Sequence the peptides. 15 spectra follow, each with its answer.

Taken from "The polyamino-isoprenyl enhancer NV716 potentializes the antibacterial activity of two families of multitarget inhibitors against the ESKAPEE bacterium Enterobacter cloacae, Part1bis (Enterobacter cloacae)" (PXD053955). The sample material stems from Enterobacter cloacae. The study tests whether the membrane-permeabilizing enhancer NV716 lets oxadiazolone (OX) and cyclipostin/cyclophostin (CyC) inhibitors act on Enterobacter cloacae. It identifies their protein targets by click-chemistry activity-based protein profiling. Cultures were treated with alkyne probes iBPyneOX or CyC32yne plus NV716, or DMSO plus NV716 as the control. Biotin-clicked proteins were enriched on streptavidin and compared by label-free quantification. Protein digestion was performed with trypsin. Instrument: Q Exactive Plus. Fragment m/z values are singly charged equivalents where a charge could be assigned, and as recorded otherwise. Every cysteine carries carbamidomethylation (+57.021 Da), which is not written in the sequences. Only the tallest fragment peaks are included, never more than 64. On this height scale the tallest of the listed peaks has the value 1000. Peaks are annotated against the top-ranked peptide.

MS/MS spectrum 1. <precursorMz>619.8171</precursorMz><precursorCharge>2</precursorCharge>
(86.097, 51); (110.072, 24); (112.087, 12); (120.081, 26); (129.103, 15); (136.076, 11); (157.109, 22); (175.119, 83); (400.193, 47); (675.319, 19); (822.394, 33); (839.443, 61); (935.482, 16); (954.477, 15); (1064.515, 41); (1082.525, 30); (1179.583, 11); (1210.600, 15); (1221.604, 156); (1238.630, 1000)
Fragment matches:
175.119  y1 +R
839.443  y7
954.477  y8 +D
1082.525  y9 +Q
400.193  b3 +RQD
675.319  b6 +GFA
822.394  b7 +F
935.482  b8 +I
1064.515  b9 +E
157.109  y1-18
1238.630  precursor
86.097  imm L/I
112.087  imm R-17
120.081  imm F
Ranking:
#1 RQDGFAFIER: very high
Theoretical neutral mass: 1237.6204 Da; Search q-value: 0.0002

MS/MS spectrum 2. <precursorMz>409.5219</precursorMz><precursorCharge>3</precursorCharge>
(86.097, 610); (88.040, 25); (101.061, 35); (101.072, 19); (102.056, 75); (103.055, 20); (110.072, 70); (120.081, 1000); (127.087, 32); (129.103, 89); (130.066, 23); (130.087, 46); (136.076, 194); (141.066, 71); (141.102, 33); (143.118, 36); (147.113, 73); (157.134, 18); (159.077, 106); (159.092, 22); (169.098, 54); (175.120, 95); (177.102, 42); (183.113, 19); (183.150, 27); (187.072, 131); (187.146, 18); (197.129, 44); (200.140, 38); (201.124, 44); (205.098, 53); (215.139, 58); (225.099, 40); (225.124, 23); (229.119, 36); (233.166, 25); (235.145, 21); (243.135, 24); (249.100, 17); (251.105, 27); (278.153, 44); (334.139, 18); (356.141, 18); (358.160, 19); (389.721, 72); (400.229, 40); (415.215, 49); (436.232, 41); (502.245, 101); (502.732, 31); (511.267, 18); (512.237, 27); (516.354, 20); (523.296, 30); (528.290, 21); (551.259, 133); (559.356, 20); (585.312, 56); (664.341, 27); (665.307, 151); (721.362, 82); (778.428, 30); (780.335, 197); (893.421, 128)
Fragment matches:
147.113  y1 +K
278.153  y2 +M
415.215  y3 +H
502.245  y4 +S
665.307  y5 +Y
780.335  y6 +D
893.421  y7 +L
205.098  b2 +FG
334.139  b3 +E
129.103  y1-18
130.087  y1-17
502.732  y8-18^2+
177.102  a2
159.077  internal-GE-28
187.072  internal-GE
201.124  internal-LD-28
215.139  internal-EL-28
225.099  internal-SH
225.124  internal-EL-18
229.119  internal-LD
243.135  internal-EL
251.105  internal-YS
356.141  internal-SHM
358.160  internal-ELD
86.097  imm L/I
88.040  imm D
102.056  imm E
110.072  imm H
120.081  imm F
136.076  imm Y
Ranking:
#1 FGELDYSHMK: very high
Theoretical neutral mass: 1225.5438 Da; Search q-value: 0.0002

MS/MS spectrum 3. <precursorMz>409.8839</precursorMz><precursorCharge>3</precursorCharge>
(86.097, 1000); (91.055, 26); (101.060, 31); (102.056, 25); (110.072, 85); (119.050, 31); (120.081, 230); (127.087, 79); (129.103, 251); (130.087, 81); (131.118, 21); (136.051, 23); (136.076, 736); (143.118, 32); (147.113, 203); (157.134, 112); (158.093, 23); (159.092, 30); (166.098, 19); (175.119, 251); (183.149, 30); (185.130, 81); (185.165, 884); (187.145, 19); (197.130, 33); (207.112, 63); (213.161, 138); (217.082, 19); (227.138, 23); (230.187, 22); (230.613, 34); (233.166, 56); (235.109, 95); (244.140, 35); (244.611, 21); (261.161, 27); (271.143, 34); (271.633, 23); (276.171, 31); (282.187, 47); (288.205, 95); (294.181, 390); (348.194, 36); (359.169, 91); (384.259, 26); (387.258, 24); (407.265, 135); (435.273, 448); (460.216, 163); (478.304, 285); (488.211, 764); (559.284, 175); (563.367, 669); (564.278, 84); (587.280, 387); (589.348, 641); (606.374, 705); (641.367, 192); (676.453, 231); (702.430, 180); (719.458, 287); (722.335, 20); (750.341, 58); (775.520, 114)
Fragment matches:
147.113  y1 +K
294.181  y2 +F
407.265  y3 +L
478.304  y4 +A
641.367  y5 +Y
244.140  b2 +SR
359.169  b3 +D
488.211  b4 +E
244.611  b4^2+
587.280  b5 +V
750.341  b6 +Y
129.103  y1-18
130.087  y1-17
276.171  y2-18
460.216  a4
559.284  a5
157.134  internal-AL-28
185.130  internal-AL
207.112  internal-YA-28
233.166  internal-LF-28
235.109  internal-YA
261.161  internal-LF
348.194  internal-YAL
86.097  imm L/I
102.056  imm E
120.081  imm F
136.076  imm Y
Ranking:
#1 SRDEVYALFK: very high
Theoretical neutral mass: 1226.6295 Da; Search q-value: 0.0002

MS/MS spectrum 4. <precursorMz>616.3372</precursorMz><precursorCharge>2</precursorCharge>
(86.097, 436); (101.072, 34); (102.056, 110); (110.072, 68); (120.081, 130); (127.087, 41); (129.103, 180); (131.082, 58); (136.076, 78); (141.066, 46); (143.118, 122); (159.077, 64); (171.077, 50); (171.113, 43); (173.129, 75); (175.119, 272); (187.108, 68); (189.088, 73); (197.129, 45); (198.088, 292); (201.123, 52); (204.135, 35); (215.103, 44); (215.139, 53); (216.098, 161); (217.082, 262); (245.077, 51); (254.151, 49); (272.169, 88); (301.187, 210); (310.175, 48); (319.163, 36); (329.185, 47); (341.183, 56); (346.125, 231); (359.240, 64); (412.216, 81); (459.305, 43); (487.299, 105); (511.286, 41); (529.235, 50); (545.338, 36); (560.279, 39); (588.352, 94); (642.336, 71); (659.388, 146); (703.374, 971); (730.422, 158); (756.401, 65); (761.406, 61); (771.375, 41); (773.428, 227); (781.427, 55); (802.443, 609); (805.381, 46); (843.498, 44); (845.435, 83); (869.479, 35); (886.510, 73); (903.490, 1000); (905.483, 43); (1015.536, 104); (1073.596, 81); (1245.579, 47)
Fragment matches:
175.119  y1 +R
359.240  y3 +AI
487.299  y4 +Q
703.374  y6 +SE
802.443  y7 +V
903.490  y8 +T
1073.596  y10 +GL
159.077  b2 +AS
216.098  b3 +G
329.185  b4 +L
141.066  b2-18
198.088  b3-18
412.216  b5-18
511.286  b6-18
131.082  a2
301.187  a4
143.118  internal-GL-28
171.113  internal-GL
173.129  internal-TV-28
187.108  internal-VS
189.088  internal-SE-28
197.129  internal-LT-18
201.123  internal-TV
215.139  internal-LT
217.082  internal-SE
86.097  imm L/I
101.072  imm Q
102.056  imm E
Ranking:
#1 ASGLTVSEQAIR: very high
Theoretical neutral mass: 1230.6568 Da; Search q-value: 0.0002

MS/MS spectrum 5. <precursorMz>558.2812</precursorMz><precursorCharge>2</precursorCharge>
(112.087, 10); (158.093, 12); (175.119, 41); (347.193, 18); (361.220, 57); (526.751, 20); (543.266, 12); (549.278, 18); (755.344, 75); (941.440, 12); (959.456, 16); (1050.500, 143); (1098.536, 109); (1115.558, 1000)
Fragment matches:
175.119  y1 +R
361.220  y3 +VS
959.456  y10
543.266  b6
755.344  b8 +PD
941.440  b10 +VS
158.093  y1-17
549.278  precursor-18^2+
1115.558  precursor
112.087  imm R-17
Ranking:
#1 RGNASGPDVSR: high
Theoretical neutral mass: 1114.5479 Da; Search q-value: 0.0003

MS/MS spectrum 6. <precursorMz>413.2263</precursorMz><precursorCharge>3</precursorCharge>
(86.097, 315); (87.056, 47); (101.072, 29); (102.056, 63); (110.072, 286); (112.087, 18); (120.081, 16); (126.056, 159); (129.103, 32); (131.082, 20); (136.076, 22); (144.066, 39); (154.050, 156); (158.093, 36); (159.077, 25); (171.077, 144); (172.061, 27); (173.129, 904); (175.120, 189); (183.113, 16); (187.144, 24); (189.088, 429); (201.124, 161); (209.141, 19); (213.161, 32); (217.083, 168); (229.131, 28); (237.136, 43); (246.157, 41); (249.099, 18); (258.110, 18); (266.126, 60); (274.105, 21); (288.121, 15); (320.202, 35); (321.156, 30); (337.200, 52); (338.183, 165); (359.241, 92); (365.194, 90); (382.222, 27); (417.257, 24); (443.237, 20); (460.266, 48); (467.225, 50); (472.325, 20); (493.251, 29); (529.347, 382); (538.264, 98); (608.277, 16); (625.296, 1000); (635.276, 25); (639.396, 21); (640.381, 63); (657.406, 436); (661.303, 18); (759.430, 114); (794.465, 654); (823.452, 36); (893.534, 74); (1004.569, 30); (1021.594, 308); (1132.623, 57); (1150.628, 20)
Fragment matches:
175.120  y1 +R
246.157  y2 +A
359.241  y3 +I
472.325  y4 +I
529.347  y5 +G
657.406  y6 +Q
794.465  y7 +H
893.534  y8 +V
1021.594  y10 +GA
1150.628  y11 +E
217.083  b2 +SE
274.105  b3 +G
158.093  y1-17
229.131  y2-17
640.381  y6-17
1004.569  y10-17
1132.623  y11-18
189.088  a2
209.141  internal-VH-28
237.136  internal-VH
258.110  internal-EGA
266.126  internal-HQ
365.194  internal-VHQ
86.097  imm L/I
101.072  imm Q
102.056  imm E
110.072  imm H
112.087  imm R-17
Ranking:
#1 SEGAVHQGIIAR: very high
Theoretical neutral mass: 1236.6575 Da; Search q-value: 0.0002

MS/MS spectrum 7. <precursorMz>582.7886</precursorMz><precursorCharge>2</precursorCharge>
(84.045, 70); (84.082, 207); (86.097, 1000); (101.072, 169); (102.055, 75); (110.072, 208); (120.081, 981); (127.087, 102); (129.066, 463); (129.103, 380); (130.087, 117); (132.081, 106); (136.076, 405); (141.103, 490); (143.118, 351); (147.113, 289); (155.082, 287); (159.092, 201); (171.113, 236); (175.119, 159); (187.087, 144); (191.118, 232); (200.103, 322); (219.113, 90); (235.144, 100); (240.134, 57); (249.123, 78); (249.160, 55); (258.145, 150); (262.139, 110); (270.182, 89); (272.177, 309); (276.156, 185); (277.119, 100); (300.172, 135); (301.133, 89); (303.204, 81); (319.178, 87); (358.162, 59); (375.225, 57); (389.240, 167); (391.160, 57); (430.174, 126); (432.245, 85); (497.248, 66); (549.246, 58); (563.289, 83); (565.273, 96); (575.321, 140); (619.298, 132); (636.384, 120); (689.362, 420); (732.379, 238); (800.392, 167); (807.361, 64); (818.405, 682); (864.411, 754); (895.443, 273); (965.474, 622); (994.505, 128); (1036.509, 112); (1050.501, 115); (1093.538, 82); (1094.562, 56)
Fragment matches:
147.113  y1 +K
276.156  y2 +E
389.240  y3 +I
575.321  y4 +W
689.362  y5 +N
818.405  y6 +E
965.474  y7 +F
1036.509  y8 +A
1093.538  y9 +G
129.066  b2 +AG
200.103  b3 +A
129.103  y1-18
130.087  y1-17
258.145  y2-18
800.392  y6-18
101.072  a2
191.118  internal-AF-28
219.113  internal-AF
249.123  internal-FE-28
272.177  internal-WI-28
277.119  internal-FE
300.172  internal-WI
301.133  internal-NW
391.160  internal-FEN
430.174  internal-ENW
84.045  imm E-18
84.082  imm K-17
86.097  imm L/I
102.055  imm E
120.081  imm F
159.092  imm W
Ranking:
#1 AGAFENWIEK: very high
Theoretical neutral mass: 1163.5611 Da; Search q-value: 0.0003

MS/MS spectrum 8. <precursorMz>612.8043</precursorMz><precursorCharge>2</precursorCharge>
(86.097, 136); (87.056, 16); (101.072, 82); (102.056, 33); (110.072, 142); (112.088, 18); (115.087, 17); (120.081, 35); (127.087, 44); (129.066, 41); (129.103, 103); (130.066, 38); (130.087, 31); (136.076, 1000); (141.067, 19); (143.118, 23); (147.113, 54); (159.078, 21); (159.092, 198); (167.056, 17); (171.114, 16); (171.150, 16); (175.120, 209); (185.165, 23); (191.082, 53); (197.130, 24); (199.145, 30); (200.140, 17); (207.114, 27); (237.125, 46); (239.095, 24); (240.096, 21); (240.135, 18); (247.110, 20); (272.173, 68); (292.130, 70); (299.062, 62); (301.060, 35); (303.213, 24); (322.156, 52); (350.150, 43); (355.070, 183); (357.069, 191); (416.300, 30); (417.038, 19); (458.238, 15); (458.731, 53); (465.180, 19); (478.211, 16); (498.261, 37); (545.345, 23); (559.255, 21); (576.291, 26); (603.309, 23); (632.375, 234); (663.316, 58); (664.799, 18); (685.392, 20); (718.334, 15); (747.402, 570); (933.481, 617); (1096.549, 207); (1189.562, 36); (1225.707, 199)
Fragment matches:
175.120  y1 +R
303.213  y2 +K
416.300  y3 +I
545.345  y4 +E
632.375  y5 +S
747.402  y6 +D
933.481  y7 +W
1096.549  y8 +Y
129.066  b2 +GA
292.130  b3 +Y
478.211  b4 +W
458.238  y7-18^2+
458.731  y7-17^2+
101.072  a2
322.156  internal-YW-28
350.150  internal-YW
465.180  internal-YWD
86.097  imm L/I
102.056  imm E
112.088  imm R-17
136.076  imm Y
159.092  imm W
Ranking:
#1 GAYWDSEIKR: very high
Theoretical neutral mass: 1223.5935 Da; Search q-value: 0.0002

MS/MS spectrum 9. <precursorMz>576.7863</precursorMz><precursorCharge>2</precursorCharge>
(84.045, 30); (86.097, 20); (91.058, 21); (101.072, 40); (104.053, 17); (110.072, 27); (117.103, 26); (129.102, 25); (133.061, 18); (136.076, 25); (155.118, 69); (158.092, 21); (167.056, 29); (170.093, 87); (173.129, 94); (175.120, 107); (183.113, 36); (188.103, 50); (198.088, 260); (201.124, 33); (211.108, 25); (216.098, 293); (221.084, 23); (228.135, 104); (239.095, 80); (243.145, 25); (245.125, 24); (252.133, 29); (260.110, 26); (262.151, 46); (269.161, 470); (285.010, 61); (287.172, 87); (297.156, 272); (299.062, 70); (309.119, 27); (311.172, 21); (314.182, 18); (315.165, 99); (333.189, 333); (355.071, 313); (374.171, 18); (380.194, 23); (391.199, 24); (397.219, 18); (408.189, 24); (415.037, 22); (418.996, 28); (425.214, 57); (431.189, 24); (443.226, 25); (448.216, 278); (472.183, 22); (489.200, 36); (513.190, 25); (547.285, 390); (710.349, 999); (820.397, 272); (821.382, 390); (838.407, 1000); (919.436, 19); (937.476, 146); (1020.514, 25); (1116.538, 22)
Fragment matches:
175.120  y1 +R
262.151  y2 +S
333.189  y3 +A
448.216  y4 +D
547.285  y5 +V
710.349  y6 +Y
838.407  y7 +Q
937.476  y8 +V
216.098  b3 +GGT
315.165  b4 +V
443.226  b5 +Q
158.092  y1-17
245.125  y2-17
431.189  y4-17
821.382  y7-17
1020.514  y9-18
198.088  b3-18
297.156  b4-18
425.214  b5-18
188.103  a3
287.172  a4
173.129  internal-TV-28
183.113  internal-TV-18
201.124  internal-TV
228.135  internal-VQ
391.199  internal-VQY
84.045  imm Q-17
101.072  imm Q
136.076  imm Y
Ranking:
#1 GGTVQYVDASR: very high
Theoretical neutral mass: 1151.5571 Da; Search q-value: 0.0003

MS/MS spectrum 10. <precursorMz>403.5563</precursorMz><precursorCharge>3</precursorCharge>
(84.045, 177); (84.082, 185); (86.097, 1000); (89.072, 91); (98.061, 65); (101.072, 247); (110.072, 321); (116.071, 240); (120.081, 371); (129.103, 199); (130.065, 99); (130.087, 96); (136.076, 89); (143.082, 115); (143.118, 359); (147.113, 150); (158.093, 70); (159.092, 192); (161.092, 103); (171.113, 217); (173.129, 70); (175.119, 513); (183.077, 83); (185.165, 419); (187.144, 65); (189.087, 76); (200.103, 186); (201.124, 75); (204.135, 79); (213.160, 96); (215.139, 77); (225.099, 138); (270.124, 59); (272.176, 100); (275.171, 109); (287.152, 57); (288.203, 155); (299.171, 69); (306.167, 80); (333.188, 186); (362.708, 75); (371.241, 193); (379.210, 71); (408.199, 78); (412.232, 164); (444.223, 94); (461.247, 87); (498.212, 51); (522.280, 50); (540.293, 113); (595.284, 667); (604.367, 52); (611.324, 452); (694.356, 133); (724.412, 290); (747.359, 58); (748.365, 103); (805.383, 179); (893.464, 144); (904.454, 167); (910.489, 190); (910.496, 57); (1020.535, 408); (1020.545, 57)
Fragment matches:
147.113  y1 +K
204.135  y2 +G
275.171  y3 +A
412.232  y4 +H
540.293  y5 +Q
611.324  y6 +A
306.167  y6^2+
724.412  y7 +L
362.708  y7^2+
910.489  y8 +W
171.113  b2 +VA
299.171  b3 +Q
129.103  y1-18
130.087  y1-17
893.464  y8-17
143.118  a2
408.199  internal-AQHA
84.045  imm Q-17
84.082  imm K-17
86.097  imm L/I
101.072  imm Q
110.072  imm H
159.092  imm W
Ranking:
#1 VAQWLAQHAGK: very high
Theoretical neutral mass: 1207.6462 Da; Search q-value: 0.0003

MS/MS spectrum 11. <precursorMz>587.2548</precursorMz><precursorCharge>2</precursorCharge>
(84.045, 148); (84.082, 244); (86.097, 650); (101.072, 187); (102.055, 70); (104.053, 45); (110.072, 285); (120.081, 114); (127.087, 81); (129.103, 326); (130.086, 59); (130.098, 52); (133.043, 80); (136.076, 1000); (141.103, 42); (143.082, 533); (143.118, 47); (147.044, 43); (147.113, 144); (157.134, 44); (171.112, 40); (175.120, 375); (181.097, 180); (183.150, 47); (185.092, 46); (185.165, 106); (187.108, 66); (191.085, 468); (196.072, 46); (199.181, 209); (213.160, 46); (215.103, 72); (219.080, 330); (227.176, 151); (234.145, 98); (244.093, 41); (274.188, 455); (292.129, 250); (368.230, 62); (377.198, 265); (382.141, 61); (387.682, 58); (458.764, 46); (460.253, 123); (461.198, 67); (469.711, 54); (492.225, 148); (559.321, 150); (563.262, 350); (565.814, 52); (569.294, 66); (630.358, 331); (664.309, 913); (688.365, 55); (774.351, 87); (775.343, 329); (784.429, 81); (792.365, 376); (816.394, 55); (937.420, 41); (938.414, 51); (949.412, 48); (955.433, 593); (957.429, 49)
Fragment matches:
175.120  y1 +R
377.198  y3 +MA
492.225  y4 +D
563.262  y5 +A
664.309  y6 +T
792.365  y7 +Q
955.433  y8 +Y
219.080  b2 +SM
382.141  b3 +Y
775.343  y7-17
387.682  y7-18^2+
937.420  y8-18
938.414  y8-17
469.711  y8-17^2+
191.085  a2
292.129  internal-YQ
84.045  imm Q-17
101.072  imm Q
104.053  imm M
136.076  imm Y
Ranking:
#1 SMYQTADMAR: very high
Theoretical neutral mass: 1172.4954 Da; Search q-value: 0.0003

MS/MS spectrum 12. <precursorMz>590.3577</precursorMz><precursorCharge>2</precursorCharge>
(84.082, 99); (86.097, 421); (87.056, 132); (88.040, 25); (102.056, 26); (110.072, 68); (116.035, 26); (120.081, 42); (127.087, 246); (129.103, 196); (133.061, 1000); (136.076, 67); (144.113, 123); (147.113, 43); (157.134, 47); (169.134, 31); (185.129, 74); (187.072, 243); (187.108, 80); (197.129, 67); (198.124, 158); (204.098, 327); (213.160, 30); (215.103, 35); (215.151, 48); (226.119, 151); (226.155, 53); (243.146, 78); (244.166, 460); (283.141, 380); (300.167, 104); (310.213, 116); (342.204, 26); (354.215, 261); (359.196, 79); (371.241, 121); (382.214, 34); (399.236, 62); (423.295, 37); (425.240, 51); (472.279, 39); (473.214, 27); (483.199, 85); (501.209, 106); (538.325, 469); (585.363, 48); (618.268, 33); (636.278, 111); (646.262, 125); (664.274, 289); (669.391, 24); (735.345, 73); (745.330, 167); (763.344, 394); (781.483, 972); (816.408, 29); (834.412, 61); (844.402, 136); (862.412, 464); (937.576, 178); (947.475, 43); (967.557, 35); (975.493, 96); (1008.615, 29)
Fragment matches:
147.113  y1 +K
244.166  y2 +P
359.196  y3 +D
472.279  y4 +L
310.213  b3 +LPV
129.103  y1-18
226.155  y2-18
84.082  imm K-17
86.097  imm L/I
88.040  imm D
102.056  imm E
Ranking:
#1 LPVRIELDPK: high
Theoretical neutral mass: 1178.7023 Da; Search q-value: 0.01

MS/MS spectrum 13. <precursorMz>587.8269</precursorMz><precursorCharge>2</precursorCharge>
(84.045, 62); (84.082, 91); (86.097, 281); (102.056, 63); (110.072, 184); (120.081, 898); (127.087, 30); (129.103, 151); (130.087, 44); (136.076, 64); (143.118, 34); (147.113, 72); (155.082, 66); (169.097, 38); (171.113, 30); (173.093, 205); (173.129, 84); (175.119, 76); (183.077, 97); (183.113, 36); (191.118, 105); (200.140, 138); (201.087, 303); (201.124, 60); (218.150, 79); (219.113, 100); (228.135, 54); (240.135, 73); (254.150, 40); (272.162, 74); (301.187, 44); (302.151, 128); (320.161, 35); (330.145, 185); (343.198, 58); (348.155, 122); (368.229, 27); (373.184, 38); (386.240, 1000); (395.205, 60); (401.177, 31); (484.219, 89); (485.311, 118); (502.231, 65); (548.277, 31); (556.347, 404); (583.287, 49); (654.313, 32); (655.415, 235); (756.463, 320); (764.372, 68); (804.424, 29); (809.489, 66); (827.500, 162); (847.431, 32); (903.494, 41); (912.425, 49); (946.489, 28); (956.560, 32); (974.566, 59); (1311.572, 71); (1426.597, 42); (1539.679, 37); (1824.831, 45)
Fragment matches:
147.113  y1 +K
218.150  y2 +A
386.240  y4 +PA
485.311  y5 +V
556.347  y6 +A
655.415  y7 +V
756.463  y8 +T
827.500  y9 +A
974.566  y10 +F
201.087  b2 +EA
348.155  b3 +F
129.103  y1-18
130.087  y1-17
200.140  y2-18
201.124  y2-17
272.162  y3-17
368.229  y4-18
809.489  y9-18
956.560  y10-18
183.077  b2-18
330.145  b3-18
502.231  b5-18
102.056  a1
173.093  a2
320.161  a3
143.118  internal-VA-28
169.097  internal-PA
171.113  internal-VA
191.118  internal-AF-28
219.113  internal-AF
240.135  internal-PAA
343.198  internal-ATVA
84.045  imm E-18
84.082  imm K-17
120.081  imm F
Ranking:
#1 EAFATVAVPAAK: very high
Theoretical neutral mass: 1173.6394 Da; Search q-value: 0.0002

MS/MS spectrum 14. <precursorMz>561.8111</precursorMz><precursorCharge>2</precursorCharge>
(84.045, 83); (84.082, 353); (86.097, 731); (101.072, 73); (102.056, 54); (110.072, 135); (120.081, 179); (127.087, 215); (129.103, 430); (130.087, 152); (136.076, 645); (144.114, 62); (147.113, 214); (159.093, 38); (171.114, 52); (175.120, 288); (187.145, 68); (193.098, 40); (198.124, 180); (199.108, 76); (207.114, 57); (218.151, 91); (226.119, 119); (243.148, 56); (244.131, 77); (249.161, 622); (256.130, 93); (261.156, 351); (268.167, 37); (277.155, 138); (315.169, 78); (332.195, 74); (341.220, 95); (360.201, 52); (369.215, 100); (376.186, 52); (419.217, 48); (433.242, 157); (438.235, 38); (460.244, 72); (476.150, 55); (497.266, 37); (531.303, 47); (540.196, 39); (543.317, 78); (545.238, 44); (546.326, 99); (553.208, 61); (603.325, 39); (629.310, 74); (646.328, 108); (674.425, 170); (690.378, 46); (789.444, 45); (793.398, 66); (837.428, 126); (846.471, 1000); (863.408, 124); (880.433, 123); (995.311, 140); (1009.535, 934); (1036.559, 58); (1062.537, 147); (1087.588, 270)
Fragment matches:
147.113  y1 +K
218.151  y2 +A
332.195  y3 +N
433.242  y4 +T
546.326  y5 +L
674.425  y6 +K
789.444  y7 +D
846.471  y8 +G
1009.535  y9 +Y
277.155  b2 +LY
690.378  b6
129.103  y1-18
130.087  y1-17
315.169  y3-17
249.161  a2
244.131  internal-DK
84.082  imm K-17
86.097  imm L/I
136.076  imm Y
Ranking:
#1 LYGDKLTNAK: very high
Theoretical neutral mass: 1121.6081 Da; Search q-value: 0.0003

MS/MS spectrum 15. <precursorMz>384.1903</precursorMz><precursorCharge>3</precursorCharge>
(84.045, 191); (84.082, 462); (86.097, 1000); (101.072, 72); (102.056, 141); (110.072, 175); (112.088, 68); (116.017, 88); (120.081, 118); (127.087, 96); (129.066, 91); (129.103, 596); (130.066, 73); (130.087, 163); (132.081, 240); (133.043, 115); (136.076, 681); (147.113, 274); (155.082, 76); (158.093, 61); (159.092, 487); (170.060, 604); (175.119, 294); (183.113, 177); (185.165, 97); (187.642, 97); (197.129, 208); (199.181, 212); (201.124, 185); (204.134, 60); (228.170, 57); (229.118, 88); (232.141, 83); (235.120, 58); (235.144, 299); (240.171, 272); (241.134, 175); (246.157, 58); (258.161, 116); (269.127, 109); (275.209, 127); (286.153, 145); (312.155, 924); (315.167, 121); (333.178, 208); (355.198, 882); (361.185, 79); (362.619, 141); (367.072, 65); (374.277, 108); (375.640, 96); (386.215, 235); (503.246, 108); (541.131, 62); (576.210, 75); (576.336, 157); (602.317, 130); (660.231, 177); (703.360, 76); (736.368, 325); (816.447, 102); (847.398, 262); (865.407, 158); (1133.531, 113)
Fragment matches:
147.113  y1 +K
275.209  y2 +K
374.277  y3 +V
187.642  y3^2+
576.336  y5 +SD
736.368  y6 +C
865.407  y7 +E
286.153  b2 +WV
129.103  y1-18
130.087  y1-17
847.398  y7-18
258.161  a2
84.045  imm E-18
84.082  imm K-17
102.056  imm E
133.043  imm C(cam)
159.092  imm W
Ranking:
#1 WVECSDVKK: very high
Theoretical neutral mass: 1149.5488 Da; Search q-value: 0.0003